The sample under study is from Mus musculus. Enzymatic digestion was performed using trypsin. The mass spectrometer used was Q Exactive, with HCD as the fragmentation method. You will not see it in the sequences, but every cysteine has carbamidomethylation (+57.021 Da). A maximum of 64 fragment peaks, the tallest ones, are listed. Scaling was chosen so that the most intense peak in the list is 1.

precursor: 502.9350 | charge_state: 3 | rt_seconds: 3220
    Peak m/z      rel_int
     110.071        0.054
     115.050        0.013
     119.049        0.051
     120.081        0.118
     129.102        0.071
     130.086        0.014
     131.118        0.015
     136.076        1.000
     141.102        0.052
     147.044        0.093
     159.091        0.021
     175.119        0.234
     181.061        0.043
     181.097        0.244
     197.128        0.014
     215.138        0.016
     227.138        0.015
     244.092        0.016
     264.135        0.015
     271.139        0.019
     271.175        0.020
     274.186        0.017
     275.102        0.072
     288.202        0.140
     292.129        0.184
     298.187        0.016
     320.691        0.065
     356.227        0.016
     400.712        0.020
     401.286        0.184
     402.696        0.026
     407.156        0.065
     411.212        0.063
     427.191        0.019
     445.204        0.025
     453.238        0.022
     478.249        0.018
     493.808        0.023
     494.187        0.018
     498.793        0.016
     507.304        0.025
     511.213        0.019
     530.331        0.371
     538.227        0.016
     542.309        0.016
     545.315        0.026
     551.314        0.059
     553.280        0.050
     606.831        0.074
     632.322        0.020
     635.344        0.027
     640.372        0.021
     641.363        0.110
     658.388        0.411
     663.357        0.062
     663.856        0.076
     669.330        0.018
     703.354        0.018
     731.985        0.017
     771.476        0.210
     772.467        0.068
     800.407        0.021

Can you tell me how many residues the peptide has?
It has 11 residues.

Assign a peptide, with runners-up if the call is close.
YQDSK[GG]LQEILR
Confidence: secure

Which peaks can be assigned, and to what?
136.076 is immonium Y | 658.388 is y5 | 530.331 is y4 | 175.119 is y1 | 771.476 is y6 | 292.129 is b2 | 401.286 is y3 | 288.202 is y2 | 641.363 is y5-NH3 | 663.856 is y10-NH3(2+) | 275.102 is b2-NH3 | 407.156 is b3 | 320.691 is y5-H2O(2+) | 663.357 is y10-H2O(2+) | 445.204 is internal DSK[GG] | 507.304 is y7(2+) | 640.372 is y5-H2O | 271.175 is y2-NH3 | 427.191 is internal DSK[GG]-H2O | 494.187 is b4 | 356.227 is internal K[GG]L | 498.793 is y7-NH3(2+) | 542.309 is y8-NH3(2+) | 244.092 is internal QD | 264.135 is a2

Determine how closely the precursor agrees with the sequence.
Against the calculated m/z of 502.9352, the error is -0.4 ppm.